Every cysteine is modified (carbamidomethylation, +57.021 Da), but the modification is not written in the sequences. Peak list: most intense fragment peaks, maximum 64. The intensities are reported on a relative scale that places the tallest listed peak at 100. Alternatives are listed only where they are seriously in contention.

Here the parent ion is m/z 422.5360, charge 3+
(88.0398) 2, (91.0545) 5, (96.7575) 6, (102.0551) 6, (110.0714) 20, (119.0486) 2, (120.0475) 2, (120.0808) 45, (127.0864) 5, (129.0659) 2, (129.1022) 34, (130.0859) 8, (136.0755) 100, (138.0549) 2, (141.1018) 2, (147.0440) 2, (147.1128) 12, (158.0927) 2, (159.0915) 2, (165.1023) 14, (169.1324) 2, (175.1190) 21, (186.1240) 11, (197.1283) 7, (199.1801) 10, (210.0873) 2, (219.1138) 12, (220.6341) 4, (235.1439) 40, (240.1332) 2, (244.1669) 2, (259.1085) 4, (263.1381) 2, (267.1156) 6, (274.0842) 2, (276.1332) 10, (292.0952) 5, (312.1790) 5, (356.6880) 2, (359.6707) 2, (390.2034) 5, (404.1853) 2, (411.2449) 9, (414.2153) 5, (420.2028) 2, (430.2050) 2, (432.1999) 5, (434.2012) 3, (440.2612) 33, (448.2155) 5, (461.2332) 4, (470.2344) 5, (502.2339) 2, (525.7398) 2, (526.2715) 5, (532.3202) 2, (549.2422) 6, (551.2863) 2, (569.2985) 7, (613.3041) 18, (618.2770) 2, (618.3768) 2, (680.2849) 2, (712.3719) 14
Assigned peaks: [(175.1190, "y1+ +R"), (312.1790, "y2+ +H"), (411.2449, "y3+ +V"), (526.2715, "y4+ +D"), (613.3041, "y5+ +S"), (712.3719, "y6+ +V"), (356.6880, "y6++"), (430.2050, "y7++ +M[+15.9949]"), (502.2339, "y9++ +GS"), (263.1381, "b2+ +YV"), (158.0927, "y1-NH3+"), (470.2344, "y9-CH4SO++"), (235.1439, "a2+"), (274.0842, "GSM[+15.9949]-H2O internal"), (292.0952, "GSM[+15.9949] internal"), (88.0398, "immonium D"), (110.0714, "immonium H"), (136.0755, "immonium Y")]
Plausible peptides:
1. YVGSM[+15.9949]VSDVHR - 0.99
Modifications: oxidation on M5
Monoisotopic mass: 1264.5870 Da
Precursor mass error: -0.7 ppm
Explained intensity: 45%
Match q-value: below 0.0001
Protein match: Fructose-1,6-bisphosphatase isozyme 2 (TRIADDRAFT_37385, B3RSK4)
Precursor neutral mass: 1264.586 Da
Stretches of unproven order: Y1-V2, G3-S4

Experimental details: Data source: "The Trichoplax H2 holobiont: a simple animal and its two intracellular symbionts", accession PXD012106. Origin (species): Trichoplax sp. H2. Conditions of this sample: material: whole animals. Peptides were produced with trypsin as the protease. Fragmentation by HCD; spectra measured on Q Exactive.